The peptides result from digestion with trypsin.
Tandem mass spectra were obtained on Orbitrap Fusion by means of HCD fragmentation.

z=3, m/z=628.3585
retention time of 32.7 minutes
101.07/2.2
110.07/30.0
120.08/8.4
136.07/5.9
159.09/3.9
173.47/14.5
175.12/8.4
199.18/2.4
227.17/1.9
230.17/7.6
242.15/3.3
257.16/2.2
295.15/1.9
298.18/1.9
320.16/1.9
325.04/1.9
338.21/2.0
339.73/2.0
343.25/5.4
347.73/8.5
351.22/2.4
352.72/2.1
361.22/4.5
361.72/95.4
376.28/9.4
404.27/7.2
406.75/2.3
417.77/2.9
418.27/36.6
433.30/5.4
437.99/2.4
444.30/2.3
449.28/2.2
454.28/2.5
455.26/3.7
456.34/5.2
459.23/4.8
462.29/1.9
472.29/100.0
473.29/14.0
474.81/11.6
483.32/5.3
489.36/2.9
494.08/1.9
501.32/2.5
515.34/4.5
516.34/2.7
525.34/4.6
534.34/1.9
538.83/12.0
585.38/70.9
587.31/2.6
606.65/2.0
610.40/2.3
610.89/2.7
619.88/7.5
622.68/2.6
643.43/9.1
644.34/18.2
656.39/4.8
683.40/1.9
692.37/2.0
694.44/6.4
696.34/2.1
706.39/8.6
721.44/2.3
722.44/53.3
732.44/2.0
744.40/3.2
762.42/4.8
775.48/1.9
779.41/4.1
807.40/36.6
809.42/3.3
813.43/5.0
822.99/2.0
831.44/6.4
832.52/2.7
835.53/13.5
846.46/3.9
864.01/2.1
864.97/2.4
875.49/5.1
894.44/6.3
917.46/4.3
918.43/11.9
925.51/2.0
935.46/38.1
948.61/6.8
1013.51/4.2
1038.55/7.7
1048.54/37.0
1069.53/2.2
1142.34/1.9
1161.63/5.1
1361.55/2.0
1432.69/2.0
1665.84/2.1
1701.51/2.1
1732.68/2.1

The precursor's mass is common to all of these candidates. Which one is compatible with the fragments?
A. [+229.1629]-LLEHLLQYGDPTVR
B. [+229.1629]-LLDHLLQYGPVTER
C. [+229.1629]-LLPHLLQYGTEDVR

A fits best. Ion types: b and y; matched: 19 for A, 3 for B and 4 for C.

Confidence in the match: almost certain
Peak annotations: y(4) (472.29) | b(4)++ (361.72) | b(3) (585.38) | b(4) (722.44) | y(8) (935.46) | y(9) (1048.54) | y(7) (807.40) | b(5)++ (418.27) | Imm-H (110.07) | y(6) (644.34) | b(5) (835.53) | b(7)++ (538.83) | y(8)-NH3 (918.43) | b(6)++ (474.81) | b(10)++ (706.39) | y(1) (175.12) | intact tag (230.17) | b(6) (948.61) | a(4) (694.44) | Imm-Y (136.07) | b(1) (343.25) | b(2) (456.34) | y(10) (1161.63) | y(8)-H2O++ (459.23) | b(13)-NH3++ (846.46) | y(4)-NH3 (455.26) | int(LQ) (242.15) | precursor-NH3+++ (622.68) | y(5) (587.31) | y(4)-H2O (454.28) | int(LL-CO) (199.18) | y(2)-NH3 (257.16) | Imm-Q (101.07) | b(4)-H2O++ (352.72) | int(LL) (227.17) | int(PTV) (298.18)